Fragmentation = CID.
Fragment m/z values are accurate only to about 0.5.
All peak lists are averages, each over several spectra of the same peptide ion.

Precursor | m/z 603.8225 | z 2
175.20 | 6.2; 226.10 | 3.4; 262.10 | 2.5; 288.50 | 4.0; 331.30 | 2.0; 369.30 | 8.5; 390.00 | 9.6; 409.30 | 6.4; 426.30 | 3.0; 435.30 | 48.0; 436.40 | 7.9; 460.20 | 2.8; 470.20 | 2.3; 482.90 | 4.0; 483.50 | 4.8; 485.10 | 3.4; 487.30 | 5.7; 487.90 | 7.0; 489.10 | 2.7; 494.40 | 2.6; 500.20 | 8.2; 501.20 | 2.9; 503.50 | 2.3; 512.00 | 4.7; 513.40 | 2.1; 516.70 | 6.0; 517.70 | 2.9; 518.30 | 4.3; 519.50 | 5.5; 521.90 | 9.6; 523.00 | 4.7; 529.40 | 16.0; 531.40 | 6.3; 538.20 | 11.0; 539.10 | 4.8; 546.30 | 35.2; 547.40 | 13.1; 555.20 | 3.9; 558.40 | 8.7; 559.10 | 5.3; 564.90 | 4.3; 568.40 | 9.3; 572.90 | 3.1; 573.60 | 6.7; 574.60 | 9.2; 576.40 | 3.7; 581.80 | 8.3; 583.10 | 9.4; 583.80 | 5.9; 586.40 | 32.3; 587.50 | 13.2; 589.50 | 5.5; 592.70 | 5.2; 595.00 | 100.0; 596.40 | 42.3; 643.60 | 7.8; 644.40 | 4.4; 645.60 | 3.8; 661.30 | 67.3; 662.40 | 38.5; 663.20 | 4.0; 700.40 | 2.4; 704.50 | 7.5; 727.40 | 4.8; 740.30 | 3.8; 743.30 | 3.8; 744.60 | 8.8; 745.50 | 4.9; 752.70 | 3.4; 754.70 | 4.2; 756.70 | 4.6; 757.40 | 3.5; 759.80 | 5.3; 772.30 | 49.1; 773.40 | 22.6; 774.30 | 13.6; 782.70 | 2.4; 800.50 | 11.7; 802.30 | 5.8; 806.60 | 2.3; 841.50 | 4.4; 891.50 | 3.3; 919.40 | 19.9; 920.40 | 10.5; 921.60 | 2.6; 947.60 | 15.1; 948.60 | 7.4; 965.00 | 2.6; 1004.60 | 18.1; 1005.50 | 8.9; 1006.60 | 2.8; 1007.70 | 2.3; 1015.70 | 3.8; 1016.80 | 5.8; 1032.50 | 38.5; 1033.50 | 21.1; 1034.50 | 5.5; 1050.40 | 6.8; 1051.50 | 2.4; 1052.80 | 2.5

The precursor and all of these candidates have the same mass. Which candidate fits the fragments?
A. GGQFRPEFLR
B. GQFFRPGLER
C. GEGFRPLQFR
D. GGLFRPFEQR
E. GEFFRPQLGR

A

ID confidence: high, 99%
Fragment annotation:
| m/z | ion |
|---|---|
| 175.20 | y1 |
| 226.10 | b3-NH3 |
| 390.00 | b4 |
| 435.30 | y3 |
| 436.40 | y3 iso1 |
| 546.30 | b5 |
| 547.40 | b5 iso1 |
| 595.00 | prec-H2O²⁺ |
| 661.30 | y5 |
| 662.40 | y5 iso1 |
| 772.30 | b7 |
| 773.40 | b7 iso1 |
| 800.50 | y6-NH3 |
| 919.40 | b8 |
| 920.40 | b8 iso1 |
| 1032.50 | b9 |
| 1033.50 | b9 iso1 |